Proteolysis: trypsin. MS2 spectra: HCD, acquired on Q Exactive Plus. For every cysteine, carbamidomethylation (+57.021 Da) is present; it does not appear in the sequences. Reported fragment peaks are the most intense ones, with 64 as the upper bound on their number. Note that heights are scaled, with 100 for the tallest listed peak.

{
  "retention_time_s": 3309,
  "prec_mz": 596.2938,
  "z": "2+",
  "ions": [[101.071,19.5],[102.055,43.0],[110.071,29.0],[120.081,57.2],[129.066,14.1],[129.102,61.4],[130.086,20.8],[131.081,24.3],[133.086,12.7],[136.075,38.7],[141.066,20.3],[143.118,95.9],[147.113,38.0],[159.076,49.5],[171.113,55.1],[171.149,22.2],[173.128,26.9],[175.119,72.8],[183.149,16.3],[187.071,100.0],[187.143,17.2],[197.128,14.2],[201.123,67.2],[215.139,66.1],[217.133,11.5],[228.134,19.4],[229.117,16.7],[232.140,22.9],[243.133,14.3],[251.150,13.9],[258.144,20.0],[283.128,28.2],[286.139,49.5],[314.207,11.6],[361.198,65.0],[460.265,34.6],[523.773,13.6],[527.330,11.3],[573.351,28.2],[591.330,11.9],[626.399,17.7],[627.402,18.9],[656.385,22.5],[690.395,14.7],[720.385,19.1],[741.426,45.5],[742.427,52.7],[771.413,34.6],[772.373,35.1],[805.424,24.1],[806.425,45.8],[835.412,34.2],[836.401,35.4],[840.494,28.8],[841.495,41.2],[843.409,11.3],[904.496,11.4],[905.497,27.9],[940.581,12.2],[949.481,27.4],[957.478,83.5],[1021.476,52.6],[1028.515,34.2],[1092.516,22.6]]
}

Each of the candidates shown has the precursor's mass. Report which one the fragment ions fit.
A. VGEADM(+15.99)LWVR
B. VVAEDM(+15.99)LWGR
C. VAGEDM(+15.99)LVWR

Selected: C, VAGEDM(+15.99)LVWR. Matched b and y ions stand at 7 for A, 3 for B and 10 for C.

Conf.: very high
Fragment matches: 102.055: imm(E), 143.118: a2, 171.113: b2, 175.119: y1, 228.134: b3, 361.198: y2, 460.265: y3, 573.351: y4, 656.385: y5-CH4SO, 720.385: y5, 771.413: y6-CH4SO, 835.412: y6, 957.478: y8-CH4SO, 1021.476: y8, 1028.515: y9-CH4SO, 1092.516: y9